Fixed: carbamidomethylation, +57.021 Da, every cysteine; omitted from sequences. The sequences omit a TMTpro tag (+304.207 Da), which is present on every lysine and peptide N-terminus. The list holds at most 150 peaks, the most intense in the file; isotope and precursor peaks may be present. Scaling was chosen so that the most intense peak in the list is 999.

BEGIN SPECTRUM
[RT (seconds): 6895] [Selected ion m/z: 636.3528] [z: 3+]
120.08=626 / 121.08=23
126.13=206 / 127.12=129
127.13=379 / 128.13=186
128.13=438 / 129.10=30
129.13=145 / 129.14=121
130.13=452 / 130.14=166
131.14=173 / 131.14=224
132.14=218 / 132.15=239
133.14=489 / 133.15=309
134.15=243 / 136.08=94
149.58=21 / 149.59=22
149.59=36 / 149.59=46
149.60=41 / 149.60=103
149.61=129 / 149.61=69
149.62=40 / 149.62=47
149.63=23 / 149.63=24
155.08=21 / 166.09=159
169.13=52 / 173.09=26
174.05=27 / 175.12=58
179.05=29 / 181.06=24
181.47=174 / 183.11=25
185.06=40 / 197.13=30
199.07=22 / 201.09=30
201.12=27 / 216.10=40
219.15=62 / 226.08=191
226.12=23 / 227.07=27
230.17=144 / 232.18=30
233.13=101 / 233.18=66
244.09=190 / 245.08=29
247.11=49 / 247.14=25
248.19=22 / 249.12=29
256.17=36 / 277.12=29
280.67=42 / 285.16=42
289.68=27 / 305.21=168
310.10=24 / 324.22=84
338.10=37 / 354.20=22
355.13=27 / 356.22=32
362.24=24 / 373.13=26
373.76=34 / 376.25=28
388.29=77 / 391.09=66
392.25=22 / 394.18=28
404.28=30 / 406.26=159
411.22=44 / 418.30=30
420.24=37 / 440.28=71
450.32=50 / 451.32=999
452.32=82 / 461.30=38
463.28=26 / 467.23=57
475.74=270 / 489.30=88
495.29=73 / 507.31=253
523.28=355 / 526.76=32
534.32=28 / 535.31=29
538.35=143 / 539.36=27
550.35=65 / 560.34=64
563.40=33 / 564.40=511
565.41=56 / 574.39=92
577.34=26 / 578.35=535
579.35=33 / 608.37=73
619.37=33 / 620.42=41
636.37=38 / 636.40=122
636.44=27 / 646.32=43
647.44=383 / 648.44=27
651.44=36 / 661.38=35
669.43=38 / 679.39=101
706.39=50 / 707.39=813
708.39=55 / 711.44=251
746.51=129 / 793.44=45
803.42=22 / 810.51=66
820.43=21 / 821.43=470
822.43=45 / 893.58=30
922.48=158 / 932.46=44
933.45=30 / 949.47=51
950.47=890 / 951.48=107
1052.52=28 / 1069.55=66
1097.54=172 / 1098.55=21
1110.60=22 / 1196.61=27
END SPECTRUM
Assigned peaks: 120.08 is F immonium; 121.08 is F immonium 13C; 126.13 is reporter ion; 127.12 is reporter ion; 127.13 is reporter ion; 128.13 is reporter ion; 128.13 is reporter ion; 129.13 is reporter ion; 129.14 is reporter ion; 130.13 is reporter ion; 130.14 is reporter ion; 131.14 is reporter ion; 131.14 is reporter ion; 132.14 is reporter ion; 132.15 is reporter ion; 133.14 is reporter ion; 133.15 is reporter ion; 134.15 is reporter ion; 155.08 is internal TA-H2O; 173.09 is internal TA; 201.09 is internal AE; 216.10 is internal EN-CO; 219.15 is internal FV-CO; 226.08 is internal EN-H2O; 244.09 is internal EN; 247.11 is internal VM(ox); 247.14 is internal FV; 249.12 is internal EF-CO; 277.12 is internal EF; 305.21 is tag ion; 324.22 is y3-CH4SO++; 355.13 is internal ENE-H2O; 356.22 is y3++; 373.13 is internal ENE; 394.18 is internal FVM(ox); 406.26 is b1+; 451.32 is y1+; 452.32 is y1+ 13C; 489.30 is b2-H2O+; 507.31 is b2+; 535.31 is y6-NH3++; 550.35 is a3+; 560.34 is b3-H2O+; 564.40 is y2+; 565.41 is y2+ 13C; 578.35 is b3+; 579.35 is b3+ 13C; 647.44 is y3-CH4SO+; 648.44 is y3-CH4SO+ 13C; 679.39 is a4+; 707.39 is b4+; 708.39 is b4+ 13C; 711.44 is y3+; 746.51 is y4-CH4SO+; 793.44 is a5+; 803.42 is b5-H2O+; 810.51 is y4+; 821.43 is b5+; 822.43 is b5+ 13C; 893.58 is y5-CH4SO+; 922.48 is a6+; 932.46 is b6-H2O+; 933.45 is b6-NH3+; 950.47 is b6+; 951.48 is b6+ 13C; 1069.55 is a7+; 1097.54 is b7+; 1098.55 is b7+ 13C; 1196.61 is b8+
First choice: TTAENEFVM(ox)LK
Estimated probability: 99%
Theoretical neutral mass: 1906.0367 Da
Intensity explained: 74%
Backbone bonds with an ion: 10 of 10
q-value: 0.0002

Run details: Organisms in this study: Homo sapiens and Mus musculus. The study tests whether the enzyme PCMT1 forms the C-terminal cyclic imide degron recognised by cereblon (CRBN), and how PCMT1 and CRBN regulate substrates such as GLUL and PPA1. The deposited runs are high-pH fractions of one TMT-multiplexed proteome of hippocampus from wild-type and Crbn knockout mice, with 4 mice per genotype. Sample conditions: run type: fraction series; material: hippocampus; tmt channels: wild type and Crbn knockout mice (4 each); fraction: 4. The enzyme used for digestion was trypsin. Mass spectrometer: Orbitrap Eclipse. Fragmentation method: HCD.